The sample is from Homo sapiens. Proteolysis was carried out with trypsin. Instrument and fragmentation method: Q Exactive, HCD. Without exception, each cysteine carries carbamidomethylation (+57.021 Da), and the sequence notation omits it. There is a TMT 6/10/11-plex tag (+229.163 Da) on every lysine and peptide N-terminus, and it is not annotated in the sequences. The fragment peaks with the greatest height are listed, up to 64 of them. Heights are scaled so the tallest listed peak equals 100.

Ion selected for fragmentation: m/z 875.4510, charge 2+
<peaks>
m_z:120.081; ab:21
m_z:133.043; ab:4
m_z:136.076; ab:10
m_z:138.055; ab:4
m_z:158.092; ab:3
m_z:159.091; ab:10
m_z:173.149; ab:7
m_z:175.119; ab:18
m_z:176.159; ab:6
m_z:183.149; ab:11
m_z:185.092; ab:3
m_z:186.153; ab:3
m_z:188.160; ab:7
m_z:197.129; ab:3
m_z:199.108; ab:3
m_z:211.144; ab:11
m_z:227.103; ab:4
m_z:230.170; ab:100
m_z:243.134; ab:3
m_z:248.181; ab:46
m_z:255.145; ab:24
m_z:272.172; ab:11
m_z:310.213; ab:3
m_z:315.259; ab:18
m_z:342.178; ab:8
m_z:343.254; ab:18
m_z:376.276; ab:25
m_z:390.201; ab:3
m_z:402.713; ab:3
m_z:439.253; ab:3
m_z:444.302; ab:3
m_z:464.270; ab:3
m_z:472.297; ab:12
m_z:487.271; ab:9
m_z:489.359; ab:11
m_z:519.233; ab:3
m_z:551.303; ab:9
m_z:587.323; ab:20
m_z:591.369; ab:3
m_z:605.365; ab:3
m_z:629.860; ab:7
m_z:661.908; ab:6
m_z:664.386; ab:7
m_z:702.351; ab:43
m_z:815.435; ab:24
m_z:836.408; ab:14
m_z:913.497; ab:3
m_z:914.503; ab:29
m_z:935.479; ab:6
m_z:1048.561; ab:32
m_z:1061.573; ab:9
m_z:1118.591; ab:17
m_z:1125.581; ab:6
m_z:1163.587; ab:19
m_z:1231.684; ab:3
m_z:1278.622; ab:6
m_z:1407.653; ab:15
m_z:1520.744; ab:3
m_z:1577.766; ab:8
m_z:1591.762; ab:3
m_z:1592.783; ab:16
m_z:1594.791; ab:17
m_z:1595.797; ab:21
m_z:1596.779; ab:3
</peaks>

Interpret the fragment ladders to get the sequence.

With a charge of 2+, the precursor at m/z 875.4510 amounts to 1748.887 Da as a neutral molecule.

y-ion series, C-terminus onward, starting at 19.018 (water plus a proton):
y1 175.119: +156.101 = R
y2 272.172: +97.053 = P
y4 519.233: +247.061 = a gap, perhaps C(+57.02) + S
y ion 836.408: +317.175 = a gap that this step does not resolve
y ion 935.479: +99.071 = V
y ion 1048.561: +113.082 = L/I
y ion 1163.587: +115.026 = D
y ion 1278.622: +115.035 = D
y ion 1407.653: +129.031 = E
Final y -> MH+: 342.24 = L/I with the terminal +229.16

The b series goes from the N-terminus, and its starting value is a proton (1.007):
b1 343.254: +342.247 = L/I with the terminal +229.16
b2 472.297: +129.043 = E
b3 587.323: +115.026 = D
b4 702.351: +115.028 = D
b5 815.435: +113.084 = L/I
b6 914.503: +99.068 = V
b7 1061.573: +147.070 = F
b8 1118.591: +57.018 = G
b9 1231.684: +113.093 = L/I

Putting the steps together: LEDDLVFGL[gap 247.061]PR. This is not a full sequence. I and L are not distinguished.

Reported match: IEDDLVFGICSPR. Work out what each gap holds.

247.061 = C[+57.0215]S (calculated 247.063)
Total: 1748.897 Da calculated, 1748.887 Da from the precursor.

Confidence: 90%
Peak labels: 120.08 -> immonium F | 133.04 -> immonium C(cam) | 158.09 -> y1-NH3+ | 175.12 -> y1+ | 185.09 -> SP internal | 230.17 -> whole tag | 255.15 -> y2-NH3+ | 272.17 -> y2+ | 315.26 -> a1+ | 342.18 -> y3-NH3+ | 343.25 -> b1+ | 444.30 -> a2+ | 472.30 -> b2+ | 519.23 -> y4+ | 587.32 -> b3+ | 702.35 -> b4+ | 815.44 -> b5+ | 836.41 -> y7+ | 914.50 -> b6+ | 935.48 -> y8+ | 1048.56 -> y9+ | 1061.57 -> b7+ | 1118.59 -> b8+ | 1163.59 -> y10+ | 1231.68 -> b9+ | 1278.62 -> y11+ | 1407.65 -> y12+